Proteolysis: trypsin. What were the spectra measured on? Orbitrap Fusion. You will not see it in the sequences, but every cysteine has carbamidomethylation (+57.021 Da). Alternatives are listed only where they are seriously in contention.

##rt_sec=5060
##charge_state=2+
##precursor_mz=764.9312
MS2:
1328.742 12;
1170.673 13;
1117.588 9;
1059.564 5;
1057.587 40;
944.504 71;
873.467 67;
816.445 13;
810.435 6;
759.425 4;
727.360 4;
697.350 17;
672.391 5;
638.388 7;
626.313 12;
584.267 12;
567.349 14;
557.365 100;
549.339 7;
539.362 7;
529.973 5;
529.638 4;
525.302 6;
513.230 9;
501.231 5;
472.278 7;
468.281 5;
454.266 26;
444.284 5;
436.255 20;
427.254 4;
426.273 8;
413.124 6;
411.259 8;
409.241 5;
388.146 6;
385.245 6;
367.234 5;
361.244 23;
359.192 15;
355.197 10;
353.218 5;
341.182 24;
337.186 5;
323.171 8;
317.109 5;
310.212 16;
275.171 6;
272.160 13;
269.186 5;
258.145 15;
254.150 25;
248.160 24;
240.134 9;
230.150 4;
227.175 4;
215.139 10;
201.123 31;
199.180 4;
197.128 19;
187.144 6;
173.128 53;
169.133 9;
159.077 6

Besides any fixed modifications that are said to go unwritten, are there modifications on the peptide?
No, nothing to report.

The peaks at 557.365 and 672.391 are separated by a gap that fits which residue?
gap=115.026; residue=aspartate (D); residue mass=115.027

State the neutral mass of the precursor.
Take the m/z, subtract 1.00728, multiply what remains by 2, and you get 1527.848 Da.

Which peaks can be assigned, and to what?
m/z 248.16: y2
m/z 361.24: y3
m/z 557.37: y5
m/z 672.39: y6
m/z 759.43: y7
m/z 816.45: y8
m/z 873.47: y9
m/z 944.50: y10
m/z 1057.59: y11
m/z 1170.67: y12
m/z 1328.74: y14
m/z 201.12: b2
m/z 258.15: b3
m/z 359.19: b4
m/z 472.28: b5
m/z 240.13: b3-H2O
m/z 341.18: b4-H2O
m/z 454.27: b5-H2O
m/z 567.35: b6-H2O
m/z 638.39: b7-H2O
m/z 173.13: a2
m/z 230.15: a3
m/z 444.28: a5
m/z 159.08: int GT
m/z 169.13: int PV-CO
m/z 187.14: int TL-CO
m/z 197.13: int PV
m/z 199.18: int LL-CO
m/z 215.14: int TL
m/z 227.18: int LL
m/z 254.15: int GTL-H2O
m/z 272.16: int GTL
m/z 310.21: int PVI
m/z 317.11: int GGSD
m/z 385.25: int GTLL
m/z 411.26: int PVIT

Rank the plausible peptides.
1. TVGTLLAGGSDPVITK (very high)

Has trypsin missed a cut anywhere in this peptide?
It has none.

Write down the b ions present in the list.
b2, b3, b4 and b5.

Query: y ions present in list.
y2, y3, y5, y6, y7, y8, y9, y10, y11, y12 and y14.